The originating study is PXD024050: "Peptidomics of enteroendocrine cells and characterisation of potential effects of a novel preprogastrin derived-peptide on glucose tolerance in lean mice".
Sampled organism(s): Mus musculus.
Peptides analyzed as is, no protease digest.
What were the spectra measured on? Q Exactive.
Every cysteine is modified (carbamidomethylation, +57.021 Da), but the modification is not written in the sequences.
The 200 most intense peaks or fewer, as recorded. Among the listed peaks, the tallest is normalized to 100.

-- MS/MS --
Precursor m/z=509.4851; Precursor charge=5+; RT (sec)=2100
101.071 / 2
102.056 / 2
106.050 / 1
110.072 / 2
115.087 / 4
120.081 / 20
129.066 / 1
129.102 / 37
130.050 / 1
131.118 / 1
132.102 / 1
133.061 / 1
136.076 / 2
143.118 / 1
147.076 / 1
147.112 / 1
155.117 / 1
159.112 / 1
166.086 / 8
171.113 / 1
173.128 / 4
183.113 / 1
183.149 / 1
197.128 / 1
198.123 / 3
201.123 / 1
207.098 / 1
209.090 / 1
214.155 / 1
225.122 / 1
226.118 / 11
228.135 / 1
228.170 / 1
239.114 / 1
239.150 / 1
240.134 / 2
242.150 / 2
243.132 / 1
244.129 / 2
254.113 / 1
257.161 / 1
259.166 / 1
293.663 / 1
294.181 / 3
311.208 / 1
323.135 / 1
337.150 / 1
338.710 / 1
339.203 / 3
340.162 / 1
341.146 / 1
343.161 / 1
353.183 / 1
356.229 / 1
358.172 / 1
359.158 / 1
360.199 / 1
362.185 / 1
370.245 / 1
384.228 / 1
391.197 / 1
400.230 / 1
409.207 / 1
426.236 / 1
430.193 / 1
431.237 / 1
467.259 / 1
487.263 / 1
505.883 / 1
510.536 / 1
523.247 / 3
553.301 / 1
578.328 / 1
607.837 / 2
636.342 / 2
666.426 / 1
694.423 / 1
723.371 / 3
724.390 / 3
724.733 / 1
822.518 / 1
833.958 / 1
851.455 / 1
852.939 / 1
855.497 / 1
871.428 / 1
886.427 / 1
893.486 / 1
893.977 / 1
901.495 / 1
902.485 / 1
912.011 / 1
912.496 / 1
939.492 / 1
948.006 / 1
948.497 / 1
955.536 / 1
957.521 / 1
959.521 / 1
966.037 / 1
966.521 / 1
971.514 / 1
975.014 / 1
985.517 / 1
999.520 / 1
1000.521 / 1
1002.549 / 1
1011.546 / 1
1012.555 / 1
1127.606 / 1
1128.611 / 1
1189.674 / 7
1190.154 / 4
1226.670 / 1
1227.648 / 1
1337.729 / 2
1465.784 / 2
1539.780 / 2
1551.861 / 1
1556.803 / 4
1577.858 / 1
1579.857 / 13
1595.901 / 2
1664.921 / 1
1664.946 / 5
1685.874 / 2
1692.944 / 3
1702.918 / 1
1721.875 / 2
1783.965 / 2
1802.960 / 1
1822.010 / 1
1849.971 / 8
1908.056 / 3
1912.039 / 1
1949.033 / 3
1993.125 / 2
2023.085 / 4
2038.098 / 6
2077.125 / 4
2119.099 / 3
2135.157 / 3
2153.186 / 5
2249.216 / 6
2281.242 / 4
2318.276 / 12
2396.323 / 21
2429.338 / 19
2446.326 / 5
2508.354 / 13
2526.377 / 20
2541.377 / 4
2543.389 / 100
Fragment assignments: 166.086: y1; 294.181: y2; 409.207: y3; 523.247: y4; 636.342: y5; 723.371: y6; 362.185: y6++; 851.455: y7; 426.236: y7++; 1721.875: y14; 1849.971: y15; 1949.033: y16; 975.014: y16++; 2077.125: y17; 2318.276: y19; 2446.326: y20; 226.118: b2; 339.203: b3; 467.259: b4; 694.423: b6; 822.518: b7; 1579.857: b13; 1692.944: b14; 1908.056: b16; 2135.157: b18; 1189.674: b20++; 391.197: y3-H2O; 353.183: y6-H2O++; 852.939: y14-NH3++; 966.037: y16-H2O++; 966.521: y16-NH3++; 2429.338: y20-NH3; 209.090: b2-NH3; 578.328: b5-NH3; 338.710: b6-H2O++; 1002.549: b17-NH3++; 198.123: a2; 311.208: a3; 666.426: a6; 1551.861: a13; 1664.946: a14; 505.883: precursor-H2O^5; 2543.389: precursor; 343.161: int(LND); 356.229: int(QKV); 358.172: int(NDK); 370.245: int(IQK); 430.193: int(SLND); 101.071: imm(Q); 102.056: imm(E); 120.081: imm(F)
Likeliest peptide: PQIQKVKSQEREQIKSLNDKF (confidence 99%)
Mods: none | Matched intensity: 55% | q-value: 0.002 | Measured neutral mass: 2542.389 Da | Residues the ladder does not order: S8-Q13